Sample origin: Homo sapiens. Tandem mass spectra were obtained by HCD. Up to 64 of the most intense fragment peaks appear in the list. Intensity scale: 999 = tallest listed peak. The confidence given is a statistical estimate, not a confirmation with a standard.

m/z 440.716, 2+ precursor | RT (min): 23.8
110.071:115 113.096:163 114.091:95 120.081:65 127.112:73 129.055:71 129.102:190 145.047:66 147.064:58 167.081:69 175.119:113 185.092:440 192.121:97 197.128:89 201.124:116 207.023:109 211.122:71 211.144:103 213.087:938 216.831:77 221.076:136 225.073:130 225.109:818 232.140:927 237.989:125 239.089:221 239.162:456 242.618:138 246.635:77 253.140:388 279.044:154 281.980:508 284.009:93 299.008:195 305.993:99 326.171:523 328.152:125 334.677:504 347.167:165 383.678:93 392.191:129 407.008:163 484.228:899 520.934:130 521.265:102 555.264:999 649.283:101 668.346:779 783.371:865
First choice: PDLAHDGR (99%)
Calculated mass: 879.4199 Da
Taxon: Homo sapiens
Measured neutral mass: 879.417 Da
Stretches of unproven order: none
Annotation:
110.071  Imm-H
175.119  y1+
185.092  a2+
213.087  b2+
232.140  y2+
242.618  y4++
326.171  b3+
334.677  y6++
347.167  y3+
383.678  y7-NH3++
392.191  y7++
484.228  y4+
555.264  y5+
668.346  y6+
783.371  y7+